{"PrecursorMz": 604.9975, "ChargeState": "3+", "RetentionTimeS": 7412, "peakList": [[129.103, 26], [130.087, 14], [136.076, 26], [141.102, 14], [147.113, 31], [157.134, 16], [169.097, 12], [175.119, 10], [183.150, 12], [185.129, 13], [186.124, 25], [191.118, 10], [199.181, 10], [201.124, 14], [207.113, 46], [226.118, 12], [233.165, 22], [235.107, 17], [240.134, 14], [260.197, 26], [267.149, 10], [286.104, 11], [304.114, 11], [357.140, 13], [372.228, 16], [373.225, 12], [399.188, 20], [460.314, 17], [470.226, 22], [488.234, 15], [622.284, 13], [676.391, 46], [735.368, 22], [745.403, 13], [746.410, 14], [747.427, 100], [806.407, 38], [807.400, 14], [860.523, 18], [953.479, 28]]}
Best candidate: LAK(cam)SYDAFIASESLIK [likely, 70%] / other [long shot, 30%]
Observed mass: 1811.971 Da
Labelled peaks: y(1) at 147.113, y(2) at 260.197, y(4) at 460.314, y(6) at 676.391, y(7) at 747.427, b(2) at 185.129, b(6) at 735.368, b(7) at 806.407, b(8) at 953.479, y(1)-H2O at 129.103, y(1)-NH3 at 130.087, a(2) at 157.134, internal SL at 201.124, internal SES-H2O at 286.104, internal SES at 304.114, Imm-Y at 136.076

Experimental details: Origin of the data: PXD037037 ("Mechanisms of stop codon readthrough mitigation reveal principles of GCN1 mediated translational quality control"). Organisms in this study: Caenorhabditis elegans and Homo sapiens. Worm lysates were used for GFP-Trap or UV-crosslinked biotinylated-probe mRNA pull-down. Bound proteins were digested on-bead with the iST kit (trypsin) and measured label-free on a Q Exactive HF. The proteins underwent trypsin digestion. The spectra come from Q Exactive HF, and fragmentation was by HCD.